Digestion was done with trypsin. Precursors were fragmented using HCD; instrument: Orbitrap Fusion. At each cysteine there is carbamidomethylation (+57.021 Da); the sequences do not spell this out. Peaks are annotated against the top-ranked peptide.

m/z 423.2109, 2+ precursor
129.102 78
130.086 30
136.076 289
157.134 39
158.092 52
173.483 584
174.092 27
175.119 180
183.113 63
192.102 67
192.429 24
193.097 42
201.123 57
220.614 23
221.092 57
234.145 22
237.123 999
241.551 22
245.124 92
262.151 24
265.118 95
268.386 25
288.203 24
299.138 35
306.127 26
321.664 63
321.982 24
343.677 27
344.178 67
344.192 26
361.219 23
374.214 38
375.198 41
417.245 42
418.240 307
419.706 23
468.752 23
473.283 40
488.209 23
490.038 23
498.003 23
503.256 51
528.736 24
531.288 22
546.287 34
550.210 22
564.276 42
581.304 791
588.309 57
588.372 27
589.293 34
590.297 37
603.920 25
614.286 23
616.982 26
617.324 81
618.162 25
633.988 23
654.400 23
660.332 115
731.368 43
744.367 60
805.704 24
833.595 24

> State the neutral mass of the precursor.
Neutral mass: 844.407 Da; formula: (m/z − 1.00728) × 2.

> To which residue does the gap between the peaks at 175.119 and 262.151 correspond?
Peak-to-peak difference 87.032; matches serine (S), residue mass 87.032.

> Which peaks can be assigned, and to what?
- 175.12: y1 +R
- 262.15: y2 +S
- 361.22: y3 +V
- 418.24: y4 +G
- 581.30: y5 +Y
- 744.37: y6 +Y
- 265.12: b2 +TY
- 158.09: y1-NH3
- 245.12: y2-NH3
- 344.19: y3-NH3
- 564.28: y5-NH3
- 237.12: a2
- 193.10: internal YG-CO
- 221.09: internal YG
- 136.08: immonium Y

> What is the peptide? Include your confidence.
TYYGVSR [99%]

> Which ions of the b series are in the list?
b2.

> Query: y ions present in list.
y1, y2, y3, y4, y5 and y6.